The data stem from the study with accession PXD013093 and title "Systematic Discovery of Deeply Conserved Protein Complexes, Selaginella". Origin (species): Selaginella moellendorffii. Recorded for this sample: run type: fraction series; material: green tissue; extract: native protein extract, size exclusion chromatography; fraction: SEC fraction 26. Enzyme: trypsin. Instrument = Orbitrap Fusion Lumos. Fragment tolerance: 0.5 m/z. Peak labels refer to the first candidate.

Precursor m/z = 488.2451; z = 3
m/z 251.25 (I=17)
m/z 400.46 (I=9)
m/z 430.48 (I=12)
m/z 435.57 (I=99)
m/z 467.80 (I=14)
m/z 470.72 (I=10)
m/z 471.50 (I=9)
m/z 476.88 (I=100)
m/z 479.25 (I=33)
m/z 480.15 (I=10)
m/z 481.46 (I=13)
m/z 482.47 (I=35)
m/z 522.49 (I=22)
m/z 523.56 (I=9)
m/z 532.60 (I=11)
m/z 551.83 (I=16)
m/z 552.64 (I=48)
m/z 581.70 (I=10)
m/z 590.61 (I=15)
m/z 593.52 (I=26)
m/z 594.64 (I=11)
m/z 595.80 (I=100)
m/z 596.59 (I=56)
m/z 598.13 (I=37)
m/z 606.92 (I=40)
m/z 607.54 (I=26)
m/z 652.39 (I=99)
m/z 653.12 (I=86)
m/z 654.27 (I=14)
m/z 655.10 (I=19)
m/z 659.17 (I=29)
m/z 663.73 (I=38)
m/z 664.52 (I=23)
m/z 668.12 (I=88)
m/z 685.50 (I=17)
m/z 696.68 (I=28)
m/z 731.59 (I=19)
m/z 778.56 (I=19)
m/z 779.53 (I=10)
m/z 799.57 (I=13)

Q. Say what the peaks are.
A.
ion	m/z
b2	251.25
y6^2+	400.46
b4	479.25
b4 isotope	480.15
prec-H2O^3+	482.47
y4	522.49
y4 isotope	523.56
b10^2+	590.61
b5	593.52
b5 isotope	594.64
y10^2+	606.92
b11^2+	659.17
y11^2+	663.73
y5	685.50
b7	778.56
b7 isotope	779.53
y6	799.57

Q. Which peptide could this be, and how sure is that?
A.
1) HLLDNANYTHHK: 99%

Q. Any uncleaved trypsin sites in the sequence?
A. Zero.

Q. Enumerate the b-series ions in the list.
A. b2, b4, b5, b7, b10 and b11.

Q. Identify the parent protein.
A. Uncharacterized protein (SELMODRAFT_271526, D8SFD9), residues 302 to 313; number of other genes with the same peptide: 1.